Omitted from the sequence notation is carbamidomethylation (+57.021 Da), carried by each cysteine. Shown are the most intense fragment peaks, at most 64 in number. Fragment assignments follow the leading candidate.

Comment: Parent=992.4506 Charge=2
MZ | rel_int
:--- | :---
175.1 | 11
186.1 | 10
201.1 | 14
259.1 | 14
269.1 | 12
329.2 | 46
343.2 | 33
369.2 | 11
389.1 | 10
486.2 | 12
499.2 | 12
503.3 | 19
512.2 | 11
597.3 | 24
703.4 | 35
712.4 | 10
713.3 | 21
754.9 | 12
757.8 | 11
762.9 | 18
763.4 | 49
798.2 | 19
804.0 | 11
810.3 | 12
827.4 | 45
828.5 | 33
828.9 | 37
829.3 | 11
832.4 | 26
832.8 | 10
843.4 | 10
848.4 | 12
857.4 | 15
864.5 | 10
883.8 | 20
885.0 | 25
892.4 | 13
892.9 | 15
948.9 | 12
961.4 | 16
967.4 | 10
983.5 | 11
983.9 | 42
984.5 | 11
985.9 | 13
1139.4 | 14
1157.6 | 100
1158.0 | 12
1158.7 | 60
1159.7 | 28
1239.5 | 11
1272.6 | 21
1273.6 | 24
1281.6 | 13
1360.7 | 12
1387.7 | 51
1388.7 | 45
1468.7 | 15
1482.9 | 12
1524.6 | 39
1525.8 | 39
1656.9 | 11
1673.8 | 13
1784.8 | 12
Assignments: 175.1 is y1, 343.2 is y3, 503.3 is y4, 703.4 is y6, 832.4 is y7, 961.4 is y8, 1157.6 is y10, 1272.6 is y11, 1387.7 is y12, 1524.6 is y13, 762.9 is y13²⁺, 892.4 is y15²⁺, 948.9 is y16²⁺, 201.1 is b2, 329.2 is b3, 597.3 is b5, 712.4 is b6, 827.4 is b7, 1281.6 is b11, 486.2 is y4-NH3, 810.3 is b7-NH3, 983.9 is precursor-H2O²⁺, 1388.7 is y12 iso1, 1525.8 is y13 iso1
Peptide call: SIQMHDDPVEESICPAR
Reliability: firm, 99%
PTMs: only the fixed ones; Elemental formula: C81H130N24O30S2; Matched intensity: 51%; Cleavages seen: 13 of 16; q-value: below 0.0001; From protein: Elongation factor Tu domain 2 protein (Nmar_0961, A9A2E6); Location: 185-201; Residues whose order the peaks leave open: P8-V9, S12-I13, P15-A16

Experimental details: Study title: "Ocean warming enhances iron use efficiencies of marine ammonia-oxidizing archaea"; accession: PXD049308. The material is from Nitrosopumilus maritimus SCM1. Experimental condition: strain: SCM1; material: whole cells; medium: trace metal clean medium with 1 mM ammonia. The enzyme used for digestion was trypsin. Instrument used: Orbitrap Fusion. Low-resolution MS/MS; allow 0.5 m/z on fragment masses.